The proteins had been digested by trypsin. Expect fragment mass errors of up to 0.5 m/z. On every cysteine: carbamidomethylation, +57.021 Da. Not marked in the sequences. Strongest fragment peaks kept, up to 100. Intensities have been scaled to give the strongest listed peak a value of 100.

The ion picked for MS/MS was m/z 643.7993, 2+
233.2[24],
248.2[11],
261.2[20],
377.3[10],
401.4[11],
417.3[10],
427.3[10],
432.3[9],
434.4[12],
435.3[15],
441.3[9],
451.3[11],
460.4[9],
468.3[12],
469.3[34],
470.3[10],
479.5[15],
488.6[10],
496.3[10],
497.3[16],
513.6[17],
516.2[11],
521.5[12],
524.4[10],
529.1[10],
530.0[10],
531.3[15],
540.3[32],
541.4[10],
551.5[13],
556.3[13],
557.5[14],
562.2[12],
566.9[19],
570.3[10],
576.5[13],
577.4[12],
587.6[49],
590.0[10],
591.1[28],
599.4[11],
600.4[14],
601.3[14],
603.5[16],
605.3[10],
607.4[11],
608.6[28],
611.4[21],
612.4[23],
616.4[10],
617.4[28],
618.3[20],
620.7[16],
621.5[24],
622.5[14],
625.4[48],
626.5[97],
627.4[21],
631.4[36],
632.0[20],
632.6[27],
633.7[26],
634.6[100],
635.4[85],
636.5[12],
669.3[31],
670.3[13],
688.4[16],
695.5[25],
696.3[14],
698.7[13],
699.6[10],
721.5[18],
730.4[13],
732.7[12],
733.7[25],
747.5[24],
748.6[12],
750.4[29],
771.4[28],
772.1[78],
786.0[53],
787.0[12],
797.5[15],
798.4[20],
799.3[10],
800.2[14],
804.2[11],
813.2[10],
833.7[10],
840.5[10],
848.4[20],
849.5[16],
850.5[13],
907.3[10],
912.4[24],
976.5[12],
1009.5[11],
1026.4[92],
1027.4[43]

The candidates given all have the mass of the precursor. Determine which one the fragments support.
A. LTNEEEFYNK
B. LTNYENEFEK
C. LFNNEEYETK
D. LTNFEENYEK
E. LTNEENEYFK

Result: C, LFNNEEYETK. The counts of b and y ions that match are 4 for A, 3 for B, 12 for C, 4 for D and 2 for E.

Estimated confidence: 99%
Peaks accounted for: 248.2: y2; 377.3: y3; 540.3: y4; 669.3: y5; 798.4: y6; 912.4: y7; 1026.4: y8; 587.6: y9^2; 261.2: b2; 233.2: a2; 634.6: p-H2O^2; 541.4: y4 iso1; 670.3: y5 iso1; 799.3: y6 iso1; 1027.4: y8 iso1